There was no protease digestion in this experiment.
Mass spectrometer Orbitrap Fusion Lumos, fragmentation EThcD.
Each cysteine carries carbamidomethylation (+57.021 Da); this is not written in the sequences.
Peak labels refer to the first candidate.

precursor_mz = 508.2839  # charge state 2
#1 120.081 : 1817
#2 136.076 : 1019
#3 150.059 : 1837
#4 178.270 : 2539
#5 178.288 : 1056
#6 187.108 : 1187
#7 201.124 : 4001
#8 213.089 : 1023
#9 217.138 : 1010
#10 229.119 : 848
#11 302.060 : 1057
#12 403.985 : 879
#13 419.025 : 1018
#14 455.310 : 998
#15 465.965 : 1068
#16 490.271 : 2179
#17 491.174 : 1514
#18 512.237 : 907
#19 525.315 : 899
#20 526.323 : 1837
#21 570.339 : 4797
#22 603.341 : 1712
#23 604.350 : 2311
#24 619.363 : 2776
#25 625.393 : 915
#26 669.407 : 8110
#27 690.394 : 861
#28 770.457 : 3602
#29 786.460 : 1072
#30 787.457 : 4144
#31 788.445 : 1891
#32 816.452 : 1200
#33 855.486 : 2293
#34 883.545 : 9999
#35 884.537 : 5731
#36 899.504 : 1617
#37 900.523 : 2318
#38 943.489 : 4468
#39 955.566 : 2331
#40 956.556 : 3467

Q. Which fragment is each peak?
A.
150.06 → y1
619.36 → y5
690.39 → y6
787.46 → y7
900.52 → y8
603.34 → z5
229.12 → b2
570.34 → c5
669.41 → c6
770.46 → c7
883.55 → c8
604.35 → z5+H
201.12 → a2
525.32 → internal-PARVT

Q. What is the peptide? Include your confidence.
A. DIPARVTLM
Conf.: 99%

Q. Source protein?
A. Eukaryotic translation initiation factor 3 subunit B (EIF3B, P55884), residues 488 to 496.